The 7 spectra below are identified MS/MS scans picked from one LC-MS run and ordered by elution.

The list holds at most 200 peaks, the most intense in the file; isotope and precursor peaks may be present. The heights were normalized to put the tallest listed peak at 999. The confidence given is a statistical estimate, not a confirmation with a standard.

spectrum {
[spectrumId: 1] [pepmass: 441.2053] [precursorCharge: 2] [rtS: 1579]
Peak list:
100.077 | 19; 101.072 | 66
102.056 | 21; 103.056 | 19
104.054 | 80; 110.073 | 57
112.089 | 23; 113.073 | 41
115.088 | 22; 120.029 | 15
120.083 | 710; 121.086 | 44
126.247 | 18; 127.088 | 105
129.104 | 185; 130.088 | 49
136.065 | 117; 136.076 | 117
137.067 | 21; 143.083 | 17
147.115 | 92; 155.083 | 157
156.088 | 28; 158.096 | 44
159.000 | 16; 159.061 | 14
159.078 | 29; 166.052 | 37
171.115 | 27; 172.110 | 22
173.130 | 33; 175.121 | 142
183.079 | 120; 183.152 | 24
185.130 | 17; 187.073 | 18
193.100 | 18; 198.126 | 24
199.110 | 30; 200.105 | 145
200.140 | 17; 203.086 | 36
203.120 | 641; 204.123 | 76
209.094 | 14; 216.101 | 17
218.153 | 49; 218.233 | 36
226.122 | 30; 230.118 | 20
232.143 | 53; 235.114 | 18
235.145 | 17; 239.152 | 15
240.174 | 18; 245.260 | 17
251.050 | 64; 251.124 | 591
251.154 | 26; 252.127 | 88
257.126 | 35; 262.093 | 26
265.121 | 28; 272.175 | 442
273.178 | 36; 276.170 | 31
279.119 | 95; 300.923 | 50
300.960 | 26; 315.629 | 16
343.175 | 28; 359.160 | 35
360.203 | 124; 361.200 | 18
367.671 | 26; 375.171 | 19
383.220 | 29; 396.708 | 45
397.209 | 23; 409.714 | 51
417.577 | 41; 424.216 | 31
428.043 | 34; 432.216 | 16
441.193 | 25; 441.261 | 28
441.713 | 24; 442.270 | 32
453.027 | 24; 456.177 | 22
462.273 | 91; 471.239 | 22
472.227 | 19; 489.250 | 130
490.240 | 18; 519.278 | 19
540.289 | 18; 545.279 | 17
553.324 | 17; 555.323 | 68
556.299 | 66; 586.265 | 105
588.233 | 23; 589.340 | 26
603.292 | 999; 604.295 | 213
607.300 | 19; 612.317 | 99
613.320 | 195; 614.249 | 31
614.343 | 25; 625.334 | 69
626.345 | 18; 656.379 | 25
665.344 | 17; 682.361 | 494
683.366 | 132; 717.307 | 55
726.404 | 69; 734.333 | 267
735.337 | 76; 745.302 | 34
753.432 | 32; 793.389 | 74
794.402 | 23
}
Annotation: 175.121: y1 +R; 232.143: y2 +G; 360.203: y3 +Q; 489.250: y4 +E; 603.292: y5 +N; 734.333: y6 +M; 367.671: y6^2; 279.119: b2 +FM; 158.096: y1-NH3; 343.175: y3-NH3; 471.239: y4-H2O; 586.265: y5-NH3; 717.307: y6-NH3; 359.160: y6-NH3^2; 251.124: a2; 101.072: imm Q; 102.056: imm E; 104.054: imm M; 112.089: imm R-NH3; 120.083: imm F; 121.086: imm F+i; 252.127: a2+i; 604.295: y5+i; 735.337: y6+i
Leading candidate: FMNEQGR 99%
Apparently also in the isolation window: AQGYSVTR [z=2] - 200.105: b2; 257.126: b3; 276.170: y2; 462.273: y4; 625.334: y5; 682.361: y6

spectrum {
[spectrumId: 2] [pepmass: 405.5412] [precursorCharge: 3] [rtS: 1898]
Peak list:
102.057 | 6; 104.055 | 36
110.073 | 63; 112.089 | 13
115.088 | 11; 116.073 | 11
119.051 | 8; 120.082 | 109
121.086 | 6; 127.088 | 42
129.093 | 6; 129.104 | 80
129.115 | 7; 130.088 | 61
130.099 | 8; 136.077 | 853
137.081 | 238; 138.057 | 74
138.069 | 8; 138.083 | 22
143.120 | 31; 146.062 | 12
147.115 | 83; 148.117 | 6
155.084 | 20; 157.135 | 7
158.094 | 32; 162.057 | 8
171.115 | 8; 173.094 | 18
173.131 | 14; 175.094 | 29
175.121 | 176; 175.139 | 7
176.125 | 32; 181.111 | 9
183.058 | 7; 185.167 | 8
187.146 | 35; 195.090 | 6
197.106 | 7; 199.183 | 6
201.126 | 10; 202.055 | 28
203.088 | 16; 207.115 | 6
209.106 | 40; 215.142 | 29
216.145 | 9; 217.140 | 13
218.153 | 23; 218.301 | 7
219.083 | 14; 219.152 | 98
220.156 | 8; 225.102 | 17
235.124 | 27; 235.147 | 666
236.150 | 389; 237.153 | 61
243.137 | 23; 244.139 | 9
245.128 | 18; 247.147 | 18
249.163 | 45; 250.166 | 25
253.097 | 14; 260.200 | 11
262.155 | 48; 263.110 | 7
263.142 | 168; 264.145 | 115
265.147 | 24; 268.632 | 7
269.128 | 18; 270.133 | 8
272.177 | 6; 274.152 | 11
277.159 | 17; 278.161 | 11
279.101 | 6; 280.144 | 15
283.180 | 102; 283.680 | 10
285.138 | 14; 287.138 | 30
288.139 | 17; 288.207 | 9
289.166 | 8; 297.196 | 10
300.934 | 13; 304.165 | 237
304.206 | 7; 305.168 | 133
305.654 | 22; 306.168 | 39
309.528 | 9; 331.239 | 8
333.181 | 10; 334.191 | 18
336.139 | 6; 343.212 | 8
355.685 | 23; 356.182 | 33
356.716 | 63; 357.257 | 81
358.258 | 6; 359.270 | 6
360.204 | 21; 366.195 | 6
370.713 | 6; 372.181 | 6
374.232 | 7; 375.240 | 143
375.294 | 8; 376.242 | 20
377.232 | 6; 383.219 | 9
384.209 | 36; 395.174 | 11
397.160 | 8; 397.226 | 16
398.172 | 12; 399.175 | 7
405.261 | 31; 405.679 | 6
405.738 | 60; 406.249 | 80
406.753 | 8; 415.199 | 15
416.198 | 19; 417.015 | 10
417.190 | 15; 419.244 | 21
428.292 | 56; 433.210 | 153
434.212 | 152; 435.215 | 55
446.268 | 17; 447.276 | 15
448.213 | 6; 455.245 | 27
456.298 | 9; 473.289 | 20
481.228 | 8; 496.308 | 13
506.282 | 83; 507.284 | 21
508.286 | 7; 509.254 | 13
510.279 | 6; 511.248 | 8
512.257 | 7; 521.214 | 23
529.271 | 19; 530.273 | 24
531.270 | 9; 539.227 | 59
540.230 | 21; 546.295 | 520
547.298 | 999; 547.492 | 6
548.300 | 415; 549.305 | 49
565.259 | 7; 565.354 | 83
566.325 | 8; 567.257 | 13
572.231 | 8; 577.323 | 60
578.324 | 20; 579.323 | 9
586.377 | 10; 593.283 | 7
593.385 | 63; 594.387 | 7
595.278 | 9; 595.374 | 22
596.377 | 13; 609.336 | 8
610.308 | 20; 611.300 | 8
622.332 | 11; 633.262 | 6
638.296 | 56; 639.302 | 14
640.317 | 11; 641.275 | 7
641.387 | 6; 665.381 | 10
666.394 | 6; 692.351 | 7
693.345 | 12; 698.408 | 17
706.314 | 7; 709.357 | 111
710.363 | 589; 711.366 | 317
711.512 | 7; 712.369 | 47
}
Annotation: 175.121: y1 +R; 262.155: y2 +S; 375.240: y3 +I; 506.282: y4 +M; 577.323: y5 +A; 289.166: y5^2; 280.144: b3 +AAH; 395.174: b4 +D; 539.227: b6 +SG; 638.296: b7 +V; 158.094: y1-NH3; 245.128: y2-NH3; 521.214: b6-H2O; 115.088: a2; 104.055: imm M; 110.073: imm H; 112.089: imm R-NH3; 129.115: imm R; 176.125: y1+i; 376.242: y3+i; 507.284: y4+i; 508.286: y4+2i; 540.230: b6+i; 578.324: y5+i; 579.323: y5+2i; 639.302: b7+i
Leading candidate: AAHDSGVAMISR 90%

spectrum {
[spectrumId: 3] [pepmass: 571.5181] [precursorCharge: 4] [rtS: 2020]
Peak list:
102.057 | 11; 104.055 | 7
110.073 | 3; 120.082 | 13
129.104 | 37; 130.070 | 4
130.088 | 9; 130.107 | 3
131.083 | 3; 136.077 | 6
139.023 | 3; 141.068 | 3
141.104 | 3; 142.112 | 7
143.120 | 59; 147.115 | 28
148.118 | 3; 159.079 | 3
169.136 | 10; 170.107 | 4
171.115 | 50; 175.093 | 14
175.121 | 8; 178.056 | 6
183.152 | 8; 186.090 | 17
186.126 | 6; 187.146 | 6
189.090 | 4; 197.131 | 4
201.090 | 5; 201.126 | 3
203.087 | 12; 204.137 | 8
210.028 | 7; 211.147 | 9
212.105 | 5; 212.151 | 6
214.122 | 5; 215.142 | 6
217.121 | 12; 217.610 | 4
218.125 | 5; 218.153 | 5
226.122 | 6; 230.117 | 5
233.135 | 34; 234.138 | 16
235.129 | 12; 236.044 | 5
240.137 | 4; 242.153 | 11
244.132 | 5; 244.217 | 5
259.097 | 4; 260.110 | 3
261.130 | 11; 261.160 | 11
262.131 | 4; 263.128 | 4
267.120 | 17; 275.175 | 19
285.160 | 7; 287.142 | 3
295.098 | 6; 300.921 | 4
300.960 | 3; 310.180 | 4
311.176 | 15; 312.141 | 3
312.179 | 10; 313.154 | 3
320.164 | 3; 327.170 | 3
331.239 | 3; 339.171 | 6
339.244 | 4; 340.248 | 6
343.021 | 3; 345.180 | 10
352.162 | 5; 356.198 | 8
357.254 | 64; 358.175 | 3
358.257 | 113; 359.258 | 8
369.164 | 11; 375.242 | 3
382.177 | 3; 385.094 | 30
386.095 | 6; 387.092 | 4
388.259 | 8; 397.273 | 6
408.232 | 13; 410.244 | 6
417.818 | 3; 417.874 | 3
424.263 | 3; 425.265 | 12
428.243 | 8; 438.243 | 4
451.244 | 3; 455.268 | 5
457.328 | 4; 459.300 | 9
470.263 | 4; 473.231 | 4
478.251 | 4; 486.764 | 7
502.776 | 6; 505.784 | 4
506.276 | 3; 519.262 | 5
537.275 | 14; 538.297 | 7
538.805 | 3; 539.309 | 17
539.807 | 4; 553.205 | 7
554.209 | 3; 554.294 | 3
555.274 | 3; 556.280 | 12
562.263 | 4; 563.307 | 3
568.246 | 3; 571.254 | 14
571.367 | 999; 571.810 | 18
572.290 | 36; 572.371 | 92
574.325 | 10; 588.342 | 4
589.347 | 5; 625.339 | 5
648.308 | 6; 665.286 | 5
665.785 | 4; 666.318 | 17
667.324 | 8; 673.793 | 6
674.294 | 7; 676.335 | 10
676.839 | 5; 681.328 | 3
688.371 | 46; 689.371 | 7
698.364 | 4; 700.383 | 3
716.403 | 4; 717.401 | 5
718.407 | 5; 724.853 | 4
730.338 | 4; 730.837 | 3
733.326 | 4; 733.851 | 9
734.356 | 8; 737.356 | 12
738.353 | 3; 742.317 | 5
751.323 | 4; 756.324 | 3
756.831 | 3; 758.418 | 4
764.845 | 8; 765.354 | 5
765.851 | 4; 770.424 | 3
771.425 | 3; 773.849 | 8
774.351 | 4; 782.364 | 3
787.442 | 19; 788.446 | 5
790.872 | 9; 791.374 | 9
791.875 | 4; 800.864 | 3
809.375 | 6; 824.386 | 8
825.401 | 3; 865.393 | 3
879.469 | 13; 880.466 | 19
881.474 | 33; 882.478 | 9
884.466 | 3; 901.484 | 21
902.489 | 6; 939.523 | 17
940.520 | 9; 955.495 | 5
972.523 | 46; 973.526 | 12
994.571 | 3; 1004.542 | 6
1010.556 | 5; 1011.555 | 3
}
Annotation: 147.115: y1 +K; 261.160: y2 +N; 131.083: y2^2; 408.232: y3 +F; 537.275: y4 +E; 666.318: y5 +E; 737.356: y6 +A; 824.386: y7 +S; 676.335: y11^2; 733.851: y12^2 +D; 790.872: y13^2 +N; 345.180: b3 +KSE; 556.280: b5 +PN; 352.162: b6^2 +M(+15.99); 673.793: b11^2; 730.338: b12^2 +L; 773.849: b13^2 +S; 809.375: b14^2 +A; 129.104: y1-H2O; 130.088: y1-NH3; 244.132: y2-NH3; 519.262: y4-H2O; 648.308: y5-H2O; 724.853: y12-H2O^2; 782.364: y13-NH3^2; 327.170: b3-H2O; 665.286: b11-NH3^2; 764.845: b13-H2O^2; 800.864: b14-NH3^2; 865.393: b15-NH3^2; 102.057: imm E; 104.055: imm M; 120.082: imm F; 130.107: y1-H2O+i; 148.118: y1+i; 665.785: b11-NH3^2+i; 667.324: y5+i; 674.294: b11^2+i; 676.839: y11^2+i; 730.837: b12^2+i; 734.356: y12^2+i; 738.353: y6+i; 774.351: b13^2+i; 791.374: y13^2+i; 791.875: y13^2+2i
Leading candidate: KSEPNM(+15.99)NDERELSAEEFNK 99%
Apparently also in the isolation window: M(+15.99)IYQEQLAK [z=2] - 218.153: y2; 261.130: b2; 331.239: y3; 459.300: y4; 588.342: y5; 716.403: y6; 879.469: y7

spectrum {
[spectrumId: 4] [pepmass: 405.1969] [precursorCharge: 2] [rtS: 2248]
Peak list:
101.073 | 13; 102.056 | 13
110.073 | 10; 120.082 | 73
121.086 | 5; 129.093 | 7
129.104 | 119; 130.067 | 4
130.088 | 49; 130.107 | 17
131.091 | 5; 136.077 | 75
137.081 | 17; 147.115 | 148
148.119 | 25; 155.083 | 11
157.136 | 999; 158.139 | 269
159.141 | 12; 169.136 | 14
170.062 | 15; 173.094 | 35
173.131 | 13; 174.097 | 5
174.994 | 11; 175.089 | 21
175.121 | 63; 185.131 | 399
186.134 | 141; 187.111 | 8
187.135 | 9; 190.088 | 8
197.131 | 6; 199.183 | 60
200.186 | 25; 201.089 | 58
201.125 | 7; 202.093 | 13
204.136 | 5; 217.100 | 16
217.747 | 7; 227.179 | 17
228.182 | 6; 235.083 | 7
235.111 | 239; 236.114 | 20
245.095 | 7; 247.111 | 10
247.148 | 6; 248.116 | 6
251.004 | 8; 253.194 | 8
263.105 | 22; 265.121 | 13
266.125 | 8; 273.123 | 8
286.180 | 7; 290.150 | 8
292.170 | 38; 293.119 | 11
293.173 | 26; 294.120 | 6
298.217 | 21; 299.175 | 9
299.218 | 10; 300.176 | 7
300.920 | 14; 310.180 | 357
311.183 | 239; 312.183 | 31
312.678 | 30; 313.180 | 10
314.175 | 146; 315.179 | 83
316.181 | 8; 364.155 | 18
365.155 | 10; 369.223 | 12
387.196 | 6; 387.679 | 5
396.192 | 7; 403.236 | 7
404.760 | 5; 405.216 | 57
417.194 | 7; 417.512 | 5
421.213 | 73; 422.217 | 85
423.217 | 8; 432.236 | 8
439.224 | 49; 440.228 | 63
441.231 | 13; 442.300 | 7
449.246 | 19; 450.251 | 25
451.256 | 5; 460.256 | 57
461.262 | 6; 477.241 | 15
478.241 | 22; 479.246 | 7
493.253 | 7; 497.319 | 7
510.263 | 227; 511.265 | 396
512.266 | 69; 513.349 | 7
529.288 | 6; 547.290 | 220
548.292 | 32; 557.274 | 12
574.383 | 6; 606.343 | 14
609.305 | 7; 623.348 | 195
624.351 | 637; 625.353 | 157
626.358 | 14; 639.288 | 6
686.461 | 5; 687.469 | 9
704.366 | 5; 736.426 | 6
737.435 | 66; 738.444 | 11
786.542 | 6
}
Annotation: 175.121: y1 +R; 290.150: y2 +D; 403.236: y3 +L; 460.256: y4 +G; 547.290: y5 +S; 263.105: b2 +DF; 273.123: y2-NH3; 245.095: b2-H2O; 235.111: a2; 396.192: prec-H2O^2; 120.082: imm F; 121.086: imm F+i; 236.114: a2+i; 461.262: y4+i; 548.292: y5+i
Leading candidate: DFSGLDR 85%

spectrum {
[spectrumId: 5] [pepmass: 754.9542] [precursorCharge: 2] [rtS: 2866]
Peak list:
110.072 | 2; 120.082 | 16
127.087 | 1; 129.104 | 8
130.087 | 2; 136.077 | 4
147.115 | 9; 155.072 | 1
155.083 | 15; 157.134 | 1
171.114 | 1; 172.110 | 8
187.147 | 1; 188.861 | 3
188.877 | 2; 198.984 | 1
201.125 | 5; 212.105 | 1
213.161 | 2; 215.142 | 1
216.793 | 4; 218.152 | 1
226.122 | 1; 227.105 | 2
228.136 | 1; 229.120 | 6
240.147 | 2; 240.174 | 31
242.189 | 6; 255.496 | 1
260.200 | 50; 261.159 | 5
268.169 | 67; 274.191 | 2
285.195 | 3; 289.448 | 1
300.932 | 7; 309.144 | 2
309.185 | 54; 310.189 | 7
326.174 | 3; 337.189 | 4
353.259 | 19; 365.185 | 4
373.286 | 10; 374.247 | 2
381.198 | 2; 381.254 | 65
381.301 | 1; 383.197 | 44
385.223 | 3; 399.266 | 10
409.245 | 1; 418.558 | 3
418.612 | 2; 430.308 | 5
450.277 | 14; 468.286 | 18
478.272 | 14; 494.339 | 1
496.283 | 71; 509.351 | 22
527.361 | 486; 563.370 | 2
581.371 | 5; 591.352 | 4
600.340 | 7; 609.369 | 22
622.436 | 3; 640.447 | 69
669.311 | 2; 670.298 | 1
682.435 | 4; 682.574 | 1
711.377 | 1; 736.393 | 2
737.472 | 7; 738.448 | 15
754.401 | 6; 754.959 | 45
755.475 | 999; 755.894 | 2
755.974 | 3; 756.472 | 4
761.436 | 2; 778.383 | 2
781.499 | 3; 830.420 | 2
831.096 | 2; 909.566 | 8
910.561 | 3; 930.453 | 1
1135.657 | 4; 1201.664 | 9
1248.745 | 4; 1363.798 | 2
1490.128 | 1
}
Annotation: 147.115: y1 +K; 261.159: y2 +N; 374.247: y3 +L; 600.340: y5 +PE; 385.223: b3 +RLD; 682.435: b6 +ALI; 781.499: b7 +V; 909.566: b8 +Q; 1135.657: b10 +PE; 1248.745: b11 +L; 130.087: y1-NH3; 711.377: y6-NH3
Leading candidate: RLDALIVQPELNK 90%

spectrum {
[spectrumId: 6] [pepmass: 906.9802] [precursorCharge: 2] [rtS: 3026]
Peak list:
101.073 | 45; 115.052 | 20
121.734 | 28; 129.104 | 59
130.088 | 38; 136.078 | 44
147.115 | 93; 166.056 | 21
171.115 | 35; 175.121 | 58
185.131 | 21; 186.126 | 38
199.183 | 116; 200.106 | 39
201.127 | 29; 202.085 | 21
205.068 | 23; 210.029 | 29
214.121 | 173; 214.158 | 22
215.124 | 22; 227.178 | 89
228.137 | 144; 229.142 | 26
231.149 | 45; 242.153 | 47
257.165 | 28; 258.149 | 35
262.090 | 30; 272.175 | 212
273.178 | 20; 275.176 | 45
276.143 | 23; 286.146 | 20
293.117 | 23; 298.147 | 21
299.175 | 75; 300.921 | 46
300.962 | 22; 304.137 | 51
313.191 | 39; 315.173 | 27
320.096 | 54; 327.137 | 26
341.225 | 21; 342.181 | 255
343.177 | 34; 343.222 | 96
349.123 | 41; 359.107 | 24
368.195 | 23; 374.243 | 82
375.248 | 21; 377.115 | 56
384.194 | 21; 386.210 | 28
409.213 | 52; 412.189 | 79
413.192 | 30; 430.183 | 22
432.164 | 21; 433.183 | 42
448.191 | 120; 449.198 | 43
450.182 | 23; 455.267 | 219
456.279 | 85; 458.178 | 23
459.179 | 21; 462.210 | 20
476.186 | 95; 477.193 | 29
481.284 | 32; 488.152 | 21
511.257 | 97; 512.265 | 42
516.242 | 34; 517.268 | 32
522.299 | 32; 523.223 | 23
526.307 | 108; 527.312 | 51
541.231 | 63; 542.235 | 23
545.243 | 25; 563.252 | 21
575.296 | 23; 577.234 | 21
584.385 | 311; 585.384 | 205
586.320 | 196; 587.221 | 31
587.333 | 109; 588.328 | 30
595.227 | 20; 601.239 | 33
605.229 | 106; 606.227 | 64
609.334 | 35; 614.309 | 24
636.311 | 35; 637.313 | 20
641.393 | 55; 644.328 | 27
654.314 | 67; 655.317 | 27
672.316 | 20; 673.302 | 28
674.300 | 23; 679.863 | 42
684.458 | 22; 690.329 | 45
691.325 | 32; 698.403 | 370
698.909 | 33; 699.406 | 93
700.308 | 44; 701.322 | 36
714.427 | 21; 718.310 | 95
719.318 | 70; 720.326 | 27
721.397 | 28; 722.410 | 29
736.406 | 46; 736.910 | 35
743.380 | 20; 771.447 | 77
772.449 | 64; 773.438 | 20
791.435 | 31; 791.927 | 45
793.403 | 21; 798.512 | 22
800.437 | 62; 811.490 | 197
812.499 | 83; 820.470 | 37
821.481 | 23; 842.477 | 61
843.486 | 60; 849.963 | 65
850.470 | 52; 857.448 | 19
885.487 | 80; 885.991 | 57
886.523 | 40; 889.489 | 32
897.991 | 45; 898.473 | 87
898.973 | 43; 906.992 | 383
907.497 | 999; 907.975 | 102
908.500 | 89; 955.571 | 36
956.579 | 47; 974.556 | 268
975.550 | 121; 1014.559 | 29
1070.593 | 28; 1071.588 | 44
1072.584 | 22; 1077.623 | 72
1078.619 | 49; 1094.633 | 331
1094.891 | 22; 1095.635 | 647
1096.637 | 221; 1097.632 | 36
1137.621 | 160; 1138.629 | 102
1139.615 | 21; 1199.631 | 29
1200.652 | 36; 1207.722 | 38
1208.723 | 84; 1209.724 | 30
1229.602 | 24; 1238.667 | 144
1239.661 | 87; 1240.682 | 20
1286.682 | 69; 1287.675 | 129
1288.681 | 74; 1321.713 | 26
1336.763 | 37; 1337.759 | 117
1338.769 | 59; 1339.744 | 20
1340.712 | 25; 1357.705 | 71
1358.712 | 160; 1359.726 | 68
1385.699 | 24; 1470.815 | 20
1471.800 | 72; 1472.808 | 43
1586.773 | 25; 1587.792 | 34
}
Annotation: 175.121: y1 +R; 272.175: y2 +P; 698.403: y7; 811.490: y8 +L; 974.556: y9 +Y; 1137.621: y10 +Y; 1238.667: y11 +T; 1385.699: y12 +M(+15.99); 1586.773: y14 +SN; 227.178: b2 +IL; 575.296: b5 +SNM(+15.99); 1229.602: b11; 1321.713: y12-CH4SO; 199.183: a2; 898.473: prec-NH3^2; 228.137: int(LGG); 299.175: int(GQL); 313.191: int(QLA); 315.173: int(LSN); 349.123: int(SNM(+15.99)); 462.210: int(LSNM(+15.99)); 101.073: imm Q; 136.078: imm Y; 229.142: int(LGG)+i; 273.178: y2+i; 699.406: y7+i; 812.499: y8+i; 898.973: prec-NH3^2+i; 975.550: y9+i; 1138.629: y10+i; 1239.661: y11+i
Leading candidate: ILSNM(+15.99)TYYLGGQLAPR 99%
Apparently also in the isolation window: GDM(+15.99)GVEIPAENVPLVQK [z=2] - 147.115: y1; 275.176: y2; 320.096: b3; 374.243: y3; 377.115: b4; 476.186: b5; 584.385: y5; 605.229: b6; 1094.633: y10; 1207.722: y11; 1336.763: y12

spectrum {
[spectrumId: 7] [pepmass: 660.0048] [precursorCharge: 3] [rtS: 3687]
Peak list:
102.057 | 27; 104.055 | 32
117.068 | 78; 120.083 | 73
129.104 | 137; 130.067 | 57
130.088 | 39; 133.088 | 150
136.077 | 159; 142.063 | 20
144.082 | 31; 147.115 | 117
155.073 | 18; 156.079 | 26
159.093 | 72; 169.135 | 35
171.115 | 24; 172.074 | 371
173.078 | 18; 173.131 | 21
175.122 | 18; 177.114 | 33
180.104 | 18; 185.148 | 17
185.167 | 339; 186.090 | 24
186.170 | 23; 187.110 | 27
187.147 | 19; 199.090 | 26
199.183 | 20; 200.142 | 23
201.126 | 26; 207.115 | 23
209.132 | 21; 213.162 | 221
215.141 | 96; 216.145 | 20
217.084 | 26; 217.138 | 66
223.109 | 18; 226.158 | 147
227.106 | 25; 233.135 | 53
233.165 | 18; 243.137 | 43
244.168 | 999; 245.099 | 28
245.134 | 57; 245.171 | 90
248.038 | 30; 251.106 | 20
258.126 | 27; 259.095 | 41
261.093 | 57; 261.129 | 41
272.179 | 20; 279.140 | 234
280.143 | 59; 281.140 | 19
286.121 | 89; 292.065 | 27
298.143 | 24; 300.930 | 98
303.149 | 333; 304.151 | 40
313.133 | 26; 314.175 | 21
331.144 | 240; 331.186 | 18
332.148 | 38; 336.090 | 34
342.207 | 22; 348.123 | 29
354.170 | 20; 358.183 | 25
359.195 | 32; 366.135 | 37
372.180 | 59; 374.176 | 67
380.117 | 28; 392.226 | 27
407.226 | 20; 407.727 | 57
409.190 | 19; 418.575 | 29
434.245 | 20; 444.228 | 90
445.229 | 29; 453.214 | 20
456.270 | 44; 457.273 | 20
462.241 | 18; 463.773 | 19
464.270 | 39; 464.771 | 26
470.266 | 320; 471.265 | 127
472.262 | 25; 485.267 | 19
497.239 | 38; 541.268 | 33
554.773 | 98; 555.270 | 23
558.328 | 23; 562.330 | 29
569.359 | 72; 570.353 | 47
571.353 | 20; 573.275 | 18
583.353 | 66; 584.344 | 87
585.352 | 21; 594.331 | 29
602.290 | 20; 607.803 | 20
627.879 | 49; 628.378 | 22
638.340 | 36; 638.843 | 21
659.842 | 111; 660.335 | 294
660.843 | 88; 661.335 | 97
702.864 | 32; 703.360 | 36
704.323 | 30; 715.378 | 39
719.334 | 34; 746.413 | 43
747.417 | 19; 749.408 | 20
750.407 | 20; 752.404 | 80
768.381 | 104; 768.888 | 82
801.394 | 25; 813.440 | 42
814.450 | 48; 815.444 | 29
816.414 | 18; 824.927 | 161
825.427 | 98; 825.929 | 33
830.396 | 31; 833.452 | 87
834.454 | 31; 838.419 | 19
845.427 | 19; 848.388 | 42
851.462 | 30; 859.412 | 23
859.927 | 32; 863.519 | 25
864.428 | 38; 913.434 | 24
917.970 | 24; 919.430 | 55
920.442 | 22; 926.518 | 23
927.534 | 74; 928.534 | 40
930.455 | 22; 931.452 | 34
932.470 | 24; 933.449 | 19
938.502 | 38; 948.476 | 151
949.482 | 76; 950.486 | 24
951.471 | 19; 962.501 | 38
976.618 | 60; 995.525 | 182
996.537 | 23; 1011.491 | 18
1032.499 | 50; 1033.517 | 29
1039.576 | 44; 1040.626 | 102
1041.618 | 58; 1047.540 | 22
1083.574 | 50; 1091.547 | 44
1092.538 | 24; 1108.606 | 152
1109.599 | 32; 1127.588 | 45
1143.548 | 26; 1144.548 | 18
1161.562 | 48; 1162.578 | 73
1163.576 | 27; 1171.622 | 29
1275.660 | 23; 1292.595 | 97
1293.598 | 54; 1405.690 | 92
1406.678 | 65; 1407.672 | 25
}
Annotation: 147.115: y1 +K; 244.168: y2 +P; 187.110: y3^2 +E; 470.266: y4 +P; 583.353: y5 +I; 746.413: y6 +Y; 833.452: y7 +S; 948.476: y8 +D; 1047.540: y9 +V; 213.162: b2 +VI; 342.207: b3 +E; 584.344: b5 +EL; 715.378: b6 +M; 830.396: b7 +D; 931.452: b8 +T; 129.104: y1-H2O; 130.088: y1-NH3; 815.444: y7-H2O; 816.414: y7-NH3; 913.434: b8-H2O; 185.167: a2; 348.123: int(DSY-H2O); 354.170: int(IEE-H2O); 366.135: int(DSY); 372.180: int(IEE); 374.176: int(ELM); 485.267: int(IEEL); 102.057: imm E; 104.055: imm M; 136.077: imm Y; 186.170: a2+i; 245.171: y2+i; 585.352: b5+i; 747.417: y6+i; 834.454: y7+i; 949.482: y8+i; 950.486: y8+2i
Leading candidate: VIEELMDTVDSYIPEPK 99%
Apparently also in the isolation window: KPMVLPM(+15.99)LIM(+15.99)I [z=2] - 226.158: b2; 279.140: y2; 392.226: y3; 456.270: b4; 569.359: b5; 749.408: y6

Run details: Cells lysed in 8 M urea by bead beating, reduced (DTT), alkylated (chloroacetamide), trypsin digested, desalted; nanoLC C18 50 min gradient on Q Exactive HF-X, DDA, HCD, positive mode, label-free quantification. Conditions of this sample: material: bacterial cells; medium: meat simulation medium; time: exponential growth phase. The proteins had been digested by trypsin. Precursors were fragmented using HCD; instrument: Q Exactive HF-X.